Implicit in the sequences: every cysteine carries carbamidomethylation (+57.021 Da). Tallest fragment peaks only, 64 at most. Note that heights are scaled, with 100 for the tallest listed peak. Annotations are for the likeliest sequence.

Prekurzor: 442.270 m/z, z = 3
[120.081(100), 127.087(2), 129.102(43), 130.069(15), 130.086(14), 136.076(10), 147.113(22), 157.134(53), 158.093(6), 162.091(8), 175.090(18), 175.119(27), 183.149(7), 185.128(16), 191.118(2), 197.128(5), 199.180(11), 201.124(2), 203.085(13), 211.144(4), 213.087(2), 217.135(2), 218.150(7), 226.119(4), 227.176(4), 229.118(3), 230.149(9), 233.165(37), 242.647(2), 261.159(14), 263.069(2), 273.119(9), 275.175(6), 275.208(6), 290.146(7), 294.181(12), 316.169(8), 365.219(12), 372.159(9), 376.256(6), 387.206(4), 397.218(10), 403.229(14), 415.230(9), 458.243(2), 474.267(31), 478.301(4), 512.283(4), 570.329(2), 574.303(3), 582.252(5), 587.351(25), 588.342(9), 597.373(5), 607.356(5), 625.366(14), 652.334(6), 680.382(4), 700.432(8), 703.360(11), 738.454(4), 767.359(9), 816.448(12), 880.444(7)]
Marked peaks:
- 175.119: y1 +R
- 290.146: y2 +D
- 403.229: y3 +I
- 474.267: y4 +A
- 587.351: y5 +L
- 294.181: y5++
- 700.432: y6 +I
- 415.230: b4
- 512.283: b5 +P
- 625.366: b6 +L
- 738.454: b7 +I
- 158.093: y1-NH3
- 273.119: y2-NH3
- 570.329: y5-NH3
- 397.218: b4-H2O
- 607.356: b6-H2O
- 597.373: a6
Rank 1: KGQTPLILAIDR (confident)
Chemical formula: C59H105N17O17; Calculated monoisotopic mass: 1323.7874 Da; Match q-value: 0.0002; Protein: Ankyrin repeat protein (TDE_2693, Q73J83); Stretches of unproven order: K1-T4

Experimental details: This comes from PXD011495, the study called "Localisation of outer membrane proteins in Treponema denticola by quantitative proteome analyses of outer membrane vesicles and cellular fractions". organism=Treponema denticola ATCC 35405. The sample: strain: ATCC 35405. The protease here was trypsin. The measurements were made on Q Exactive.